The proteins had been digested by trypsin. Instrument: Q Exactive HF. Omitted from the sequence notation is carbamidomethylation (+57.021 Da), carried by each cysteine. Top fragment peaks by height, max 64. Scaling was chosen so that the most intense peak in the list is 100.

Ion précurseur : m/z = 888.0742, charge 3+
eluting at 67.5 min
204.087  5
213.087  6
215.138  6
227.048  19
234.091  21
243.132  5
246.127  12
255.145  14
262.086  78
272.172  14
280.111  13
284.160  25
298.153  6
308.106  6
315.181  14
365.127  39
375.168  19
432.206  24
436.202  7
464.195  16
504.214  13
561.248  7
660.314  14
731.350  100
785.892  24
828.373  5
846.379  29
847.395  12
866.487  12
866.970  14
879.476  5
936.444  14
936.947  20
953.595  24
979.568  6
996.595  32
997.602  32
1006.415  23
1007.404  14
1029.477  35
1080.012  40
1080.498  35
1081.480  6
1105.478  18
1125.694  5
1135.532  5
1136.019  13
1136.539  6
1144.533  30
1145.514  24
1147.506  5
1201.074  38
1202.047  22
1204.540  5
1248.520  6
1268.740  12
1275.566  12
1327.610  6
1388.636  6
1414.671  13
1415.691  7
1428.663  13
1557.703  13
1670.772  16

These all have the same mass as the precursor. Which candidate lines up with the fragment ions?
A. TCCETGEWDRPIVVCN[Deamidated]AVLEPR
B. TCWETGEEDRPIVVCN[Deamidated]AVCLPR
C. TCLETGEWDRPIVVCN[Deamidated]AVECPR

Option C: TCLETGEWDRPIVVCN[Deamidated]AVECPR.

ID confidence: 99%
Assignments: 215.14 [int(LE-CO)], 234.09 [a2], 243.13 [int(LE)], 255.15 [y2-NH3], 262.09 [b2], 272.17 [y2], 375.17 [b3], 432.21 [y3], 504.21 [b4], 561.25 [y4], 660.31 [y5], 731.35 [y6], 785.89 [y13^2], 828.37 [y7-H2O], 846.38 [y7], 936.44 [y15^2], 936.95 [y15^2+i], 1006.42 [y8], 1029.48 [y17^2], 1080.01 [y18^2], 1105.48 [y9], 1135.53 [y19-H2O^2], 1136.02 [y19-NH3^2], 1144.53 [y19^2], 1201.07 [y20^2], 1204.54 [y10], 1248.52 [b10], 1414.67 [y12]